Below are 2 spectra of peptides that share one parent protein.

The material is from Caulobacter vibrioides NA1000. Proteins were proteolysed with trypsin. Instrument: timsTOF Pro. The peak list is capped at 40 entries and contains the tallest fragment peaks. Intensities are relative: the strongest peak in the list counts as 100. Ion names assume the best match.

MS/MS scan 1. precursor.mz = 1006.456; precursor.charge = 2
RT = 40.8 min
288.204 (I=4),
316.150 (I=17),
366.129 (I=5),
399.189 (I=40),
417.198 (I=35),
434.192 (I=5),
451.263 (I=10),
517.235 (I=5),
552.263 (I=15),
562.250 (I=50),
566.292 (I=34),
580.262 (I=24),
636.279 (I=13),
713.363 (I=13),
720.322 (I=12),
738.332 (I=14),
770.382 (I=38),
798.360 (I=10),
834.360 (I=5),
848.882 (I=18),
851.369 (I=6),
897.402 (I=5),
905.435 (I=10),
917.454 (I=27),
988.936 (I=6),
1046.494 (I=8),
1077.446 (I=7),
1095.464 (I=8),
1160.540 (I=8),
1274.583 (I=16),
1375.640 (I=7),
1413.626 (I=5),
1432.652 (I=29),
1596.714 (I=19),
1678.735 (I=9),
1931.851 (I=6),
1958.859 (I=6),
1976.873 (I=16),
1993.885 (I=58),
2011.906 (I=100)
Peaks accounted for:
mz,ion
288.204,y2 +LR
451.263,y3 +Y
566.292,y4 +D
713.363,y5 +F
770.382,y6 +G
917.454,y7 +F
1046.494,y8 +E
1160.540,y9 +N
1274.583,y10 +N
1375.640,y11 +T
1432.652,y12 +G
798.360,y13^2 +Y
848.882,y14^2 +T
905.435,y15^2 +I
316.150,b3 +SDI
417.198,b4 +T
580.262,b5 +Y
738.332,b7 +GT
1095.464,b10 +NNE
1678.735,y14-18
399.189,b4-18
562.250,b5-18
720.322,b7-18
834.360,b8-18
1077.446,b10-18
552.263,a5
2011.906,precursor
ID: SDITYGTNNEFGFDYLR (secure)

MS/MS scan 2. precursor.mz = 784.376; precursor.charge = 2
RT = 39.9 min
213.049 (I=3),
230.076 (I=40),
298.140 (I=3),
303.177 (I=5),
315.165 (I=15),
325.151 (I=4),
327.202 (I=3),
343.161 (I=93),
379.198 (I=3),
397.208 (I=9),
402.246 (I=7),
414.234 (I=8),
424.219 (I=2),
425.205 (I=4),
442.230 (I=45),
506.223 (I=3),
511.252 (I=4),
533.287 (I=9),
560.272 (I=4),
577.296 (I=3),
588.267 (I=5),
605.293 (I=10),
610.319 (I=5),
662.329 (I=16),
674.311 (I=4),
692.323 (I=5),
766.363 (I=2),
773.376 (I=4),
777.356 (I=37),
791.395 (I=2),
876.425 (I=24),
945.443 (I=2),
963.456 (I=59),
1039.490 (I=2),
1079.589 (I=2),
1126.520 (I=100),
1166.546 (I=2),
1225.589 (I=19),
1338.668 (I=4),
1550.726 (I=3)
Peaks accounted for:
mz,ion
303.177,y2 +QR
402.246,y3 +V
533.287,y4 +M
662.329,y5 +E
777.356,y6 +D
876.425,y7 +V
963.456,y8 +S
1126.520,y9 +Y
1225.589,y10 +V
1338.668,y11 +L
230.076,b2 +DN
343.161,b3 +L
442.230,b4 +V
605.293,b5 +Y
692.323,b6 +S
791.395,b7 +V
945.443,y8-18
213.049,b2-17
325.151,b3-18
424.219,b4-18
425.205,b4-17
588.267,b5-17
674.311,b6-18
773.376,b7-18
315.165,a3
414.234,a4
577.296,a5
327.202,NLV internal
ID: DNLVYSVDEMVQR (secure)

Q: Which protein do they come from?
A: Protein translocase subunit SecA (secA, B8H392).

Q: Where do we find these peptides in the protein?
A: SDITYGTNNEFGFDYLR (171-187), DNLVYSVDEMVQR (188-200).

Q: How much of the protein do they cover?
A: 3% coverage, from 30 of 923 residues.